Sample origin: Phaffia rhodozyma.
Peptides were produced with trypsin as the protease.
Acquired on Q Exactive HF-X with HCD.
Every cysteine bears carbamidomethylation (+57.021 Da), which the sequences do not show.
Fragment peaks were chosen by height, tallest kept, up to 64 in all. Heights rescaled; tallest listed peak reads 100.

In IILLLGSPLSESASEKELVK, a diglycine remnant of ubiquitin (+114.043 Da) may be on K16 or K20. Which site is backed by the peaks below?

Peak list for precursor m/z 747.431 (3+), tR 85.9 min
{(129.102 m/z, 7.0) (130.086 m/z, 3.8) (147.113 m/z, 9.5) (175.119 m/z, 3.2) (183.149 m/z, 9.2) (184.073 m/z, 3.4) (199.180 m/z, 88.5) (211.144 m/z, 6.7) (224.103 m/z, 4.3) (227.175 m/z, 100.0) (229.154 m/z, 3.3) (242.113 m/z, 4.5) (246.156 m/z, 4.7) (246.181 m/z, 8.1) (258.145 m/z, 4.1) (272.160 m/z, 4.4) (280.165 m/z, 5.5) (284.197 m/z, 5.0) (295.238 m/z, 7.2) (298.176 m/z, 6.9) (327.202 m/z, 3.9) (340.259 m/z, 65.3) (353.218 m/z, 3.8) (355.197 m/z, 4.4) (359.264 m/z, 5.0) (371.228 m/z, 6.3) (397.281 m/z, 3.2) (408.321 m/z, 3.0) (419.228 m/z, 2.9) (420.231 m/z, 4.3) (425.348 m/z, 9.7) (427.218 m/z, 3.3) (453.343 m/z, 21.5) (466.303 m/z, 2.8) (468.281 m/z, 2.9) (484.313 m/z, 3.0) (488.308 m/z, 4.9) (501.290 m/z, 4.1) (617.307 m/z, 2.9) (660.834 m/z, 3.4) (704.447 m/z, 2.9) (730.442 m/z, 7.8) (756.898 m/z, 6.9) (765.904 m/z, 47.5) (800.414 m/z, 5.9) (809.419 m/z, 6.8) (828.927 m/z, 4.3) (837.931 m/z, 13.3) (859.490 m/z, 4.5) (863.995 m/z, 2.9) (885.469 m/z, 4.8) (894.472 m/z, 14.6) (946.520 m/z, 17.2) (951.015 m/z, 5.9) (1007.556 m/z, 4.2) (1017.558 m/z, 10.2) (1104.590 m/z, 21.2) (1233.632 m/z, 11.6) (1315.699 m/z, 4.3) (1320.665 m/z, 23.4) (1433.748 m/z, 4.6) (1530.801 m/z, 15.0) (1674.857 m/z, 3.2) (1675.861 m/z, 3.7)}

The ion evidence from y1 at 147.113, y2 at 246.181 and y3 at 359.264 matches a modified K16 and not a modification on K20. K16 is the site: IILLLGSPLSESASEK[GG]ELVK.

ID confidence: 99%
Marked peaks: 129.102: y1-H2O; 130.086: y1-NH3; 147.113: y1; 183.149: int PL-CO; 199.180: a2; 211.144: int PL; 224.103: int GSP-H2O; 227.175: b2; 229.154: y2-NH3; 242.113: int GSP; 246.181: y2; 258.145: int LGS; 280.165: int SPL-H2O; 284.197: int LLG; 298.176: int SPL; 340.259: b3; 355.197: int LGSP; 359.264: y3; 371.228: int LLGS; 397.281: int LLLG; 425.348: a4; 427.218: int PLSE; 453.343: b4; 488.308: y4; 660.834: y11 2+; 730.442: y5; 756.898: y13-H2O 2+; 765.904: y13 2+; 800.414: y14-H2O 2+; 809.419: y14 2+; 828.927: y15-H2O 2+; 837.931: y15 2+; 859.490: y6; 885.469: y16-H2O 2+; 894.472: y16 2+; 946.520: y7; 951.015: y17 2+; 1007.556: y18 2+; 1017.558: y8; 1104.590: y9; 1233.632: y10; 1320.665: y11; 1433.748: y12; 1530.801: y13; 1674.857: y15; 1675.861: y15 13C